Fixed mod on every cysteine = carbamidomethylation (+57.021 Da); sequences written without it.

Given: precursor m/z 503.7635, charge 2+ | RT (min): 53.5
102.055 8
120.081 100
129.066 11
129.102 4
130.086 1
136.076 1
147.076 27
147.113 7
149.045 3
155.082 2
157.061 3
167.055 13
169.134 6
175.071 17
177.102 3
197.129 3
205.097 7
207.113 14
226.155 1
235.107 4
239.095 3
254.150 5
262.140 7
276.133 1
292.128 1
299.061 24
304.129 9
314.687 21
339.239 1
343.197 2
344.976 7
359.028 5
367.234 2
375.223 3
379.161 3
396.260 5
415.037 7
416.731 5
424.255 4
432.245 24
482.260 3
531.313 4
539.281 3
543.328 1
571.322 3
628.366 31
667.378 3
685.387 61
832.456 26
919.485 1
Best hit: SSFGPVGLDK
Estimated confidence: 0.99
Mass error: -0.7 ppm
Matched intensity: 80%
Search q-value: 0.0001
Protein: T-complex protein 1 subunit alpha (Tcp1, P11983)
Residues: 34-43
Taxon: Mus musculus
Precursor neutral mass: 1005.512 Da
Residues whose order the peaks leave open: none
Identified fragments:
147.113,y1
262.140,y2
375.223,y3
432.245,y4
531.313,y5
628.366,y6
314.687,y6(2+)
685.387,y7
343.197,y7(2+)
832.456,y8
416.731,y8(2+)
919.485,y9
175.071,b2
379.161,b4
129.102,y1-18
130.086,y1-17
667.378,y7-18
157.061,b2-18
304.129,b3-18
147.076,a2
155.082,int GP
169.134,int PV-28
177.102,int FG-28
197.129,int PV
205.097,int FG
207.113,int SF-28
235.107,int SF
254.150,int GPV
292.128,int SFG
367.234,int PVGL
482.260,int PVGLD
120.081,imm(F)

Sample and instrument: Sample source (organism): Mus musculus. The study seeks RNA-binding proteins that prefer m6A-modified RNA, using a biotinylated RNA bait from a known m6A site in the Dlg4 (PSD-95) mRNA 3'-UTR. Lysates of a mouse hippocampal cell line were pulled down with m6A-RNA, unmodified A-RNA or no RNA, and the eluates were compared by proteomics. Conditions of this sample: strain: mHippoE-2; material: hippocampal cell line lysate; extract: RNA pulldown, streptavidin-agarose, biotin elution. Digestion was done with trypsin. Instrument for these spectra: Q Exactive HF.